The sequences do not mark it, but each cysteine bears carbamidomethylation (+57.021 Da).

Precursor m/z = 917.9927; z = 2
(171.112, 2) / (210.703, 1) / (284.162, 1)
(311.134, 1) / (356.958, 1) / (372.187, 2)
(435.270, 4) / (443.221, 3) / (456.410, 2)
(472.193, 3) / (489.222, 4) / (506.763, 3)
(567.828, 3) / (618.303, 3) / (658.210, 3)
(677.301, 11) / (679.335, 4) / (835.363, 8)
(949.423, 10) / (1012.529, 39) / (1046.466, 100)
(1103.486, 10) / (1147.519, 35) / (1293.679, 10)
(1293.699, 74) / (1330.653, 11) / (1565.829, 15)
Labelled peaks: 435.270 is y3 | 679.335 is y5 | 1012.529 is y8 | 1293.699 is y11 | 1565.829 is y15 | 171.112 is b2
What it could be:
  AVVSGGAPLAPHVEDFLR: 90%
Modifications: none | Elemental formula: C83H131N23O24 | Matched intensity: 38% | Bond coverage: 6 of 17 | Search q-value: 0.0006 | Neutral mass: 1833.971 Da
Probable second peptide in the scan: TKDTTAYCFSITLVTPNSATSPCGR, 3+, precursor 916.77. Ions: 489.222 is y4 | 677.301 is y6 | 1046.466 is y10 | 1147.519 is y11

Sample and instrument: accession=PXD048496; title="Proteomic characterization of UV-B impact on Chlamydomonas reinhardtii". Source organism: Chlamydomonas reinhardtii. The study examines how UV-B exposure changes the proteome of the green alga Chlamydomonas reinhardtii, with attention to photoprotection and light-harvesting complex proteins. Cells were exposed to UV-B or kept under a UV-B-blocking filter, both under dim white light, for 16 h, in three biological replicates each. Sample conditions: material: cells, membrane-enriched pellet; treatment: UV-B; time: 16 h; medium: High Salt Medium. Digested with trypsin. Acquisition instrument: Q Exactive HF.